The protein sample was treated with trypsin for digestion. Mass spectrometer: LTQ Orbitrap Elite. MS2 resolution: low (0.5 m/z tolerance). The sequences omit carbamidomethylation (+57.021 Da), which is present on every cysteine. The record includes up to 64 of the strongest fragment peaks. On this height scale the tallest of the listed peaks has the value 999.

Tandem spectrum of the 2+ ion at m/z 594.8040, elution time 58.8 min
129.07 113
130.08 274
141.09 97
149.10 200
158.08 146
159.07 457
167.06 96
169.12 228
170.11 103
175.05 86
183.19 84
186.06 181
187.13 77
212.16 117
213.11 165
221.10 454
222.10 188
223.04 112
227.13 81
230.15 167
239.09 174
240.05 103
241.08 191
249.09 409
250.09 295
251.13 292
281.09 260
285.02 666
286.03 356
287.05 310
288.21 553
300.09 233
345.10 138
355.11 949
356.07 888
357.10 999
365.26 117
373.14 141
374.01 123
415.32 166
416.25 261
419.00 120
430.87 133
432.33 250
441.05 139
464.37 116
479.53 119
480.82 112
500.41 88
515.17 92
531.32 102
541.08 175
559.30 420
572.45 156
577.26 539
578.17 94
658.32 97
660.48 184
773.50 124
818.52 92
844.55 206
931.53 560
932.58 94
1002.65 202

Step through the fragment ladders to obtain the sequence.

The uncharged mass of the precursor at m/z 594.8040 (2+) is 1187.593 Da.

y ions, from the C-terminus, starting at water plus a proton (19.018):
y1 175.05: +156.03 = R
y 531.32: +356.27 = a stretch of undetermined residues
y 660.48: +129.16 = E
y 773.50: +113.02 = L/I
y 844.55: +71.05 = A
y 931.53: +86.98 = S
y 1002.65: +71.12 = A
Step from the final y ion to the whole peptide (MH+): 185.95 = W

b series read N-terminus first; origin at a proton (1.007):
b 345.10: +344.09 = a stretch of undetermined residues
b 658.32: +313.22 = a stretch of undetermined residues

These singly charged ions give only part of the sequence: WASALE{356.27}R. L is written for L/I.

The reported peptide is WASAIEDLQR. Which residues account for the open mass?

- DLQ: calculated 356.170, observed 356.27
Its calculated mass is 1187.593 Da, and the precursor gives 1187.593.

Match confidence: almost certain
Annotation: 175.05 y1; 531.32 y4; 660.48 y5; 773.50 y6; 844.55 y7; 931.53 y8; 1002.65 y9; 345.10 b3; 658.32 b6; 230.15 a2; 416.25 b4 or y3; 932.58 y8 M+1